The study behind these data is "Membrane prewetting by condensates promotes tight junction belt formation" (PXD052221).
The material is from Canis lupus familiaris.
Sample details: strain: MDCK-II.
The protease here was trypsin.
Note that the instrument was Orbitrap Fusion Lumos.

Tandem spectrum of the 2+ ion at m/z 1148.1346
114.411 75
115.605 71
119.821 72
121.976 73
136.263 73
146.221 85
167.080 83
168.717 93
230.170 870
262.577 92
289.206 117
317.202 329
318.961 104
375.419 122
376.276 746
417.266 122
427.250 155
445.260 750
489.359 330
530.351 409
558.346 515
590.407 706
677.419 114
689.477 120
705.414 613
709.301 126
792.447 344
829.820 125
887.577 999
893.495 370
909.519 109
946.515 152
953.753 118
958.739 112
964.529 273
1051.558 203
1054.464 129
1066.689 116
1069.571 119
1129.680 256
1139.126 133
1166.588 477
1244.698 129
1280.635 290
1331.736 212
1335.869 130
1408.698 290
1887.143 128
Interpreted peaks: y1 at 376.276; y2 at 489.359; y3 at 590.407; y4 at 689.477; y6 at 887.577; y8 at 1129.680; y9 at 1244.698; y10 at 1331.736; b1 at 317.202; b2 at 445.260; b3 at 558.346; b4 at 705.414; b5 at 792.447; b6 at 893.495; b7 at 964.529; b8 at 1051.558; b9 at 1166.588; b10 at 1280.635; b11 at 1408.698; b2-H2O at 427.250; b7-H2O at 946.515; a1 at 289.206; a2 at 417.266; a3 at 530.351; a4 at 677.419; precursor-H2O^2+ at 1139.126; whole tag at 230.170
Assignment: [TMT6plex]-SQIFSTASDNQPTVTIK[TMT6plex] (prob. 99%)
PTMs: a TMT 6/10/11-plex tag on the N-terminus and a TMT 6/10/11-plex tag on K17; Molecular formula: C95[13C]8H169N23[15N]2O33; Calculated monoisotopic mass: 2294.2524 Da; Error: +1.0 ppm; Matched intensity: 82%; Bond coverage: 15 of 16; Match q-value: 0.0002; Taxon: Canis lupus; Neutral mass: 2294.255 Da; Residues whose order the peaks leave open: P12-T13